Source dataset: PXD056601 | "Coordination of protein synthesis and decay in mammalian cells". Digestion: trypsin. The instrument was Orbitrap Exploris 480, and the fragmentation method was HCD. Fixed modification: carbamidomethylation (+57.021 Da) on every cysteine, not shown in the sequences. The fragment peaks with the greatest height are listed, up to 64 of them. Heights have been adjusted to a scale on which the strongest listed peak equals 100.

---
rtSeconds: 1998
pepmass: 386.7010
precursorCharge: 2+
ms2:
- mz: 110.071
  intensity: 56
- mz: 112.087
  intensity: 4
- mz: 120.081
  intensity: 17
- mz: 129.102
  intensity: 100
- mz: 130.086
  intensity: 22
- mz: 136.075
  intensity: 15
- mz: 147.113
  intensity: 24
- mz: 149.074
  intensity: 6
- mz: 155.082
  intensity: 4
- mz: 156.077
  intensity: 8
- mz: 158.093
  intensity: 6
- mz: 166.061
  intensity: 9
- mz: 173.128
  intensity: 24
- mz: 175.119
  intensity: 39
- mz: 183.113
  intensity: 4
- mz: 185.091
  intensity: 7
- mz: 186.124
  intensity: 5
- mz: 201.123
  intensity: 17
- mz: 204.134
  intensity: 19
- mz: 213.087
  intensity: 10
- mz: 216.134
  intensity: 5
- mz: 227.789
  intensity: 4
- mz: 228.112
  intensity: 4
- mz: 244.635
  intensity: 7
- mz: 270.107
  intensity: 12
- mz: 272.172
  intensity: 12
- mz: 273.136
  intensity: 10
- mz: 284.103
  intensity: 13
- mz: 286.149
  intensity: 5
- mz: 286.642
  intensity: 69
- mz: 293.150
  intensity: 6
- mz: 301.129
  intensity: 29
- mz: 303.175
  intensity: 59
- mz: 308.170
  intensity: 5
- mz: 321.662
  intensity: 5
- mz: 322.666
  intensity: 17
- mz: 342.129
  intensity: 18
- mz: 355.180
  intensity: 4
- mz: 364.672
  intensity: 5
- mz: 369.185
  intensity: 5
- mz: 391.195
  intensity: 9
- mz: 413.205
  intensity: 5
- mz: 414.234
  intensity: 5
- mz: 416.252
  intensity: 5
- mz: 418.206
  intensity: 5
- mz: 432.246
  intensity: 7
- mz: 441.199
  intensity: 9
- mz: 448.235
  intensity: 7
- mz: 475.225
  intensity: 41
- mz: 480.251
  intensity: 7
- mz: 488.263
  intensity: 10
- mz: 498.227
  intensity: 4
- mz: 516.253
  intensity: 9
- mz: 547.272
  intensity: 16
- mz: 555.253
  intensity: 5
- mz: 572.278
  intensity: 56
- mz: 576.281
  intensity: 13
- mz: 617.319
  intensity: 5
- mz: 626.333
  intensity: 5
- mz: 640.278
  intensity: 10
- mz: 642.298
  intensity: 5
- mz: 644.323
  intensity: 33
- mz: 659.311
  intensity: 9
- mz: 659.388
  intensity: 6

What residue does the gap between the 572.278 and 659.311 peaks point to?
That is a gap of 87.033, so it matches serine (S) (residue mass 87.032).

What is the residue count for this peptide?
Residue count: 7.

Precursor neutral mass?
Take the m/z, subtract 1.00728, multiply what remains by 2, and you get 771.387 Da.

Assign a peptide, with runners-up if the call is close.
{"ISPGDQR": 0.99}

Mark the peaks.
112.087 immonium R-NH3 | 158.093 y1-NH3 | 173.128 a2 | 175.119 y1 | 183.113 b2-H2O | 201.123 b2 | 270.107 internal PGD | 286.149 y2-NH3 | 286.642 y5(2+) | 303.175 y2 | 418.206 y3 | 475.225 y4 | 555.253 y5-NH3 | 572.278 y5 | 659.311 y6
Likely also present: SKYHPDEVGK (3+, m/z 387.20): 147.113 y1 | 204.134 y2 | 216.134 b2 | 432.246 y4 | 516.253 b4 | 547.272 y5 | 644.323 y6